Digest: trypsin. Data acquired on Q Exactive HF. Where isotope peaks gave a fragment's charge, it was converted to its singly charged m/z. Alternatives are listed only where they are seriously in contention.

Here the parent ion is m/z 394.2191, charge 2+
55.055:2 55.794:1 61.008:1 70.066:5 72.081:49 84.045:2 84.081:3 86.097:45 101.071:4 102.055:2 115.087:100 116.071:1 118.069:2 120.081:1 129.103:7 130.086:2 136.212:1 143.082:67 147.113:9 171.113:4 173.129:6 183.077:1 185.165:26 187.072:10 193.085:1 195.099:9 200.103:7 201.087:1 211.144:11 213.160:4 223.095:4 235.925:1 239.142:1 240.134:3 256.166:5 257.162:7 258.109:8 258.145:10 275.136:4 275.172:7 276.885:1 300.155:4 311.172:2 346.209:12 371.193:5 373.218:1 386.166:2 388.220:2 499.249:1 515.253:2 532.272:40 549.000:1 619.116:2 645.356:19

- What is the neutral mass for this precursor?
  786.424 Da, i.e. (m/z − 1.00728) × 2.

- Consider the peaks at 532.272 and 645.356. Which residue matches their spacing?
  Observed difference: 113.084. Matching residue: leucine or isoleucine (L/I). Residue mass: 113.084.

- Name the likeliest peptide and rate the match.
  [Carbamyl]-VLQDAAK (0.85)

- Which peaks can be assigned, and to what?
  147.113: y(1), 532.272: y(5), 645.356: y(6), 143.082: b(1), 256.166: b(2), 499.249: b(4), 129.103: y(1)-H2O, 130.086: y(1)-NH3, 115.087: a(1), 187.072: DA internal, 258.109: DAA internal, 386.166: QDAA internal, 72.081: imm. V, 84.045: imm. Q-NH3, 84.081: imm. K-NH3, 86.097: imm. L/I, 101.071: imm. Q

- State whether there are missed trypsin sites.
  No missed cleavages.

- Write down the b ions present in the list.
  b1, b2 and b4.